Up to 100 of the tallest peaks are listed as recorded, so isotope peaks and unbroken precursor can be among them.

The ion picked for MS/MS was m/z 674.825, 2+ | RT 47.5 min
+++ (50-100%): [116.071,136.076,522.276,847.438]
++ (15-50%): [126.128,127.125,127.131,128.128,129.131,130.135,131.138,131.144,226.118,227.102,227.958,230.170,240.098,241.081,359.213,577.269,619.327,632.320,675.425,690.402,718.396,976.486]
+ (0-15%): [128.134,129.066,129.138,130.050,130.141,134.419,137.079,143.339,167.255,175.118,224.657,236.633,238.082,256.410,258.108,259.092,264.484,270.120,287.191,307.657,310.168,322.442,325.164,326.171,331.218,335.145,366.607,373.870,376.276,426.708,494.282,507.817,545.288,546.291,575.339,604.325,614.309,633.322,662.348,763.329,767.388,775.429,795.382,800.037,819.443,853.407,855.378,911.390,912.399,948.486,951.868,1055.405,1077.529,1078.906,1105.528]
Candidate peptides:
#1 [+229.1629]-EYPVEEEQP (confident)
Modifications: a TMT 6/10/11-plex tag on the N-terminus | Intensity explained: 67% | Cleavages seen: 8 of 8 | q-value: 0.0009 | Stretches of unproven order: none
Ion assignments: 116.071: y1+, 126.128: reporter ion, 127.125: reporter ion, 127.131: reporter ion, 128.128: reporter ion, 128.134: reporter ion, 129.131: reporter ion, 129.138: reporter ion, 130.135: reporter ion, 130.141: reporter ion, 131.138: reporter ion, 131.144: reporter ion, 136.076: imm. Y, 137.079: imm. Y isotope, 226.118: y2-H2O+, 227.102: y2-NH3+, 230.170: cleaved tag, 240.098: internal EQ-H2O, 241.081: internal EE-H2O, 258.108: internal EQ, 259.092: internal EE, 326.171: internal PVE, 331.218: a1+, 359.213: b1+, 494.282: a2+, 522.276: b2+, 619.327: b3+, 690.402: a4+, 718.396: b4+, 819.443: a5+, 847.438: b5+, 948.486: a6+, 976.486: b6+, 1077.529: a7+, 1105.528: b7+

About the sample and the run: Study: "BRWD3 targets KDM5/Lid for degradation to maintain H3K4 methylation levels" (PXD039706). Organism: Drosophila melanogaster. Conditions of this sample: material: embryos; time: 18-24 h after egg laying; extract: anti-HA immunoprecipitation; mixed conditions: BRWD3-HA IP and Oregon-R control IP, 3 replicates each. The sample was digested using trypsin. Instrument = Orbitrap Fusion; fragmentation = HCD.